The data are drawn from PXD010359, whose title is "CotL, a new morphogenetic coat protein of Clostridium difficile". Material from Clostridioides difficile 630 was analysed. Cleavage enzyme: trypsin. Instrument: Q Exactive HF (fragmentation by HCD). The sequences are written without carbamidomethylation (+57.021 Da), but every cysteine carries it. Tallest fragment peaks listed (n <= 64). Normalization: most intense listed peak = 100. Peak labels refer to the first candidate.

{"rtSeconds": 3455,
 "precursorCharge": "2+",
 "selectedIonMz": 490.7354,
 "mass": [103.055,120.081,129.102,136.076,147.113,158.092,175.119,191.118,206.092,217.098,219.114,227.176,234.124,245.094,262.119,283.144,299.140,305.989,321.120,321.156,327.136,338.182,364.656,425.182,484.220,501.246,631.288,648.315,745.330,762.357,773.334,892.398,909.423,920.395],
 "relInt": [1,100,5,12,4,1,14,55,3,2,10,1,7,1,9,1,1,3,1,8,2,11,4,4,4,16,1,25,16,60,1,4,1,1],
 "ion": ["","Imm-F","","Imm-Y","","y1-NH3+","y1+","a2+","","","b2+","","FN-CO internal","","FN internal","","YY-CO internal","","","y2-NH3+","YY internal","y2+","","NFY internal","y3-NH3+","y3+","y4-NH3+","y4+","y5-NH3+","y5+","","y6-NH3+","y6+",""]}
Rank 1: AFNFYYR (confidence 99%)
Formula: C49H61N11O11
Calculated mass: 979.4552 Da
Mass error: +1.1 ppm
Explained intensity: 93%
Backbone bonds with an ion: 6 of 6
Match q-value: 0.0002
Source protein: Cobyrinate a,c-diamide synthase (cobB, Q180T2)
Residues: 261-267
Organism: Clostridioides difficile
Precursor neutral mass: 979.456 Da
Order taken from the database: none